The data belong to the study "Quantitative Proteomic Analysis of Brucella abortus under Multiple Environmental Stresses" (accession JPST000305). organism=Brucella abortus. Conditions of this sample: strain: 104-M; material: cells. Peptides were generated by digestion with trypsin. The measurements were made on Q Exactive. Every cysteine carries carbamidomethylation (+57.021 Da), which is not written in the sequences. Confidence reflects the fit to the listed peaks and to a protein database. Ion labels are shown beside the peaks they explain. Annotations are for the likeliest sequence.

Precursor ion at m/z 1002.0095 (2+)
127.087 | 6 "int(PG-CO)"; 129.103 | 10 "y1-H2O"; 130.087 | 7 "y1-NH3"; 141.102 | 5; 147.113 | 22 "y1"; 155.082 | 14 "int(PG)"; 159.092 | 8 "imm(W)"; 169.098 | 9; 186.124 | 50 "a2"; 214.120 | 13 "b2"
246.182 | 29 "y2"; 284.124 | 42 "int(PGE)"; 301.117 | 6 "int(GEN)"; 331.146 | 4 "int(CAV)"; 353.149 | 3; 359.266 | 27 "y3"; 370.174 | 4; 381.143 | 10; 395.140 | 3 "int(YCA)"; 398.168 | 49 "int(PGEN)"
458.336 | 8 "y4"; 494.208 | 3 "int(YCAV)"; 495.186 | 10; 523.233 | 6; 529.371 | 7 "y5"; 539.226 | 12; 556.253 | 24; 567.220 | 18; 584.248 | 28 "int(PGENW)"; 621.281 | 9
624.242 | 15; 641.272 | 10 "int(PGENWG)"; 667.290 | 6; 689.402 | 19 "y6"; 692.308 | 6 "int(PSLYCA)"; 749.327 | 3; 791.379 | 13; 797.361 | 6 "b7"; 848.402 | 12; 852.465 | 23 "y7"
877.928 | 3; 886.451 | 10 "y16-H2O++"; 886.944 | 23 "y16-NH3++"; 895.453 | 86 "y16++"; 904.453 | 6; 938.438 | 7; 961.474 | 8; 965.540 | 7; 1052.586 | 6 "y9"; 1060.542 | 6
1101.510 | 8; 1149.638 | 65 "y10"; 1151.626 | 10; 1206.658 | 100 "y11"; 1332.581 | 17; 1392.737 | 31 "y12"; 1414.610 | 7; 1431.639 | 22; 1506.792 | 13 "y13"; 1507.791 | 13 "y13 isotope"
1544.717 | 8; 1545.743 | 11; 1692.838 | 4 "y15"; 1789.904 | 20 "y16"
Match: NVPGENWGPSLYCAVIVK
Confidence in the match: 0.99
Could also be: -
PTMs: only the fixed ones
Molecular formula: C91H139N23O26S
Calculated mass: 2001.9982 Da
Precursor error: +3.1 ppm
Intensity explained: 73%
From protein: 2,3,4,5-tetrahydropyridine-2,6-dicarboxylate N-succinyltransferase (dapD, Q576T5)
Protein's organism: Brucella abortus
Precursor neutral mass: 2002.004 Da